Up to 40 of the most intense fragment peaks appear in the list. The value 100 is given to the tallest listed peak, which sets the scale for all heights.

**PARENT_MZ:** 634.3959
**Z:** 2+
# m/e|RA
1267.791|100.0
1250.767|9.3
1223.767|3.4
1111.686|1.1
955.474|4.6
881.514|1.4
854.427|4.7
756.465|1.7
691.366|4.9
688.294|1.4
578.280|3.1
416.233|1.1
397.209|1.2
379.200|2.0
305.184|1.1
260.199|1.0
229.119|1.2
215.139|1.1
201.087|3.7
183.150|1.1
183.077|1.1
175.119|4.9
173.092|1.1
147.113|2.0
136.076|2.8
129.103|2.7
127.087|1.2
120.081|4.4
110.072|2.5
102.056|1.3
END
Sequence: RITGTPLAALVR
Match confidence: fairly high, 90%
Alternatives: n/a
Modified residues: none | Molecular formula: C56H102N18O15 | Monoisotopic mass: 1266.7772 Da | Intensity explained: 62% | Cleavages seen: 3 of 11 | Protein match: Dihydroorotate dehydrogenase (quinone) (pyrD, A0AAW6S451) | Position in protein: 28-39 | Taxon: Enterobacter cloacae | Precursor neutral mass: 1266.777 Da | Order not shown by the fragments: I2-A9, L10-V11
Peak labels: 175.119: y1, 881.514: b9, 1111.686: y11, 1267.791: prec

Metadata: This one is from Enterobacter cloacae. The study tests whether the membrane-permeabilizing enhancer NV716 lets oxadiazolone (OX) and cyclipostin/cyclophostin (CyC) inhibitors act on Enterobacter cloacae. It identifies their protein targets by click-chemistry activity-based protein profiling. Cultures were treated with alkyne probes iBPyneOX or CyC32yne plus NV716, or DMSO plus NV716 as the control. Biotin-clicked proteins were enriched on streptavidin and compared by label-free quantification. Sample details: strain: ATCC 23355; material: cell lysate; extract: streptavidin enrichment of click-labelled proteins. The protease here was trypsin. Run on Q Exactive Plus. Charge deconvolution was applied to those fragments whose charge was readable.